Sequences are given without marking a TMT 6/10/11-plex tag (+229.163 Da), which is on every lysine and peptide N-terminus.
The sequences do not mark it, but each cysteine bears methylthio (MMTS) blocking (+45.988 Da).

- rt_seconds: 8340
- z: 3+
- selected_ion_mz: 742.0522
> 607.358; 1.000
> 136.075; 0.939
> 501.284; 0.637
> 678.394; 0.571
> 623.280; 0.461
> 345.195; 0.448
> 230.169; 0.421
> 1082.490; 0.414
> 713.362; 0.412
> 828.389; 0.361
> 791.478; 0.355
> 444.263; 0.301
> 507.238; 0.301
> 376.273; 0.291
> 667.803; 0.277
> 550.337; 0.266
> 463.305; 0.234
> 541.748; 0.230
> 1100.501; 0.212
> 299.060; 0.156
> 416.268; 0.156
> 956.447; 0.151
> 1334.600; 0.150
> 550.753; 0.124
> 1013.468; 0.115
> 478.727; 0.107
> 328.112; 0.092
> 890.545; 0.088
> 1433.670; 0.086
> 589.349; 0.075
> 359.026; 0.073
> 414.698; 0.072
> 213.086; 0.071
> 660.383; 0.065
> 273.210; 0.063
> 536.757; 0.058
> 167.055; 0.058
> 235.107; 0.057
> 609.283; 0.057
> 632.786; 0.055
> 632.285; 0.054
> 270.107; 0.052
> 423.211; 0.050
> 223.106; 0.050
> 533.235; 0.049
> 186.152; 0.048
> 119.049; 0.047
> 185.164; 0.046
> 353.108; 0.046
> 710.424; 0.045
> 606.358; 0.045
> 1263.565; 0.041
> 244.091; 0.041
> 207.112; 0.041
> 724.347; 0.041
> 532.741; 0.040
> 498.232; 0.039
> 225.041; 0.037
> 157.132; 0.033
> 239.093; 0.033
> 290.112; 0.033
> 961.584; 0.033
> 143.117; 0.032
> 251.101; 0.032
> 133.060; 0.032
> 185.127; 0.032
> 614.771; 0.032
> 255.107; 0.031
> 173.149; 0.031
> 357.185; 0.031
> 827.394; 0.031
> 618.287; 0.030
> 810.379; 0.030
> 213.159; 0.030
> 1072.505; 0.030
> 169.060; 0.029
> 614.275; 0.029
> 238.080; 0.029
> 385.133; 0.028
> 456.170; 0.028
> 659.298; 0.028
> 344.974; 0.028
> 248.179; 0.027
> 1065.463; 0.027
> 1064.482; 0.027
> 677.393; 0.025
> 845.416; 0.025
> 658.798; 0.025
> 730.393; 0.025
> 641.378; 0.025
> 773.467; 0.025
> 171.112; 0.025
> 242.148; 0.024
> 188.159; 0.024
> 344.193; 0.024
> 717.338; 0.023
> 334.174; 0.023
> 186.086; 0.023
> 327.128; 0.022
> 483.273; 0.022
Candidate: DVGPDDQGSYAVIAGSSK
Match confidence: 0.99
Chemical formula: C90[13C]8H156N22[15N]2O34 | Backbone bonds with an ion: 16 of 17 | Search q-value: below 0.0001 | Source protein: Myosin-binding protein C, cardiac-type (Mybpc3, P56741) | Species: Rattus norvegicus
Ion assignments: y1 at 376.273, y2 at 463.305, y3 at 550.337, y4 at 607.358, y5 at 678.394, y6 at 791.478, y7 at 890.545, y8 at 961.584, b1 at 345.195, b2 at 444.263, b3 at 501.284, b5 at 713.362, b6 at 828.389, b7 at 956.447, b8 at 1013.468, b9 at 1100.501, b10 at 1263.565, b11 at 1334.600, b12 at 1433.670, y4-H2O at 589.349, y5-H2O at 660.383, y6-H2O at 773.467, b3-H2O at 483.273, b6-H2O at 810.379, b9-H2O at 1082.490, a2 at 416.268, a9 at 1072.505, int. AV-CO at 143.117, int. IA-CO at 157.132, int. AV at 171.112, int. IA at 185.127, int. VI-CO at 185.164, int. QG at 186.086, int. YA-CO at 207.112, int. PD at 213.086, int. VI at 213.159, int. SY-CO at 223.106, int. YA at 235.107, int. IAG at 242.148, int. DQ at 244.091, int. SY at 251.101, int. GPD at 270.107, int. PDD at 328.112, int. YAV at 334.174, int. GPDD at 385.133, int. PDDQ at 456.170, imm(Y) at 136.075, whole tag at 230.169

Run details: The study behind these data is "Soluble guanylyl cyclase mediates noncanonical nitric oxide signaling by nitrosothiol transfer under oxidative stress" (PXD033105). The study covers Mus musculus and Rattus norvegicus. Proteins digested with trypsin, TMT 10-plex labelled, pooled, high-pH RP fractionated; biotinylated (formerly S-nitrosated) peptides enriched by avidin affinity; nano-LC C18 on Orbitrap, data-dependent CID MS/MS. Digested with trypsin. Acquisition instrument: Q Exactive HF.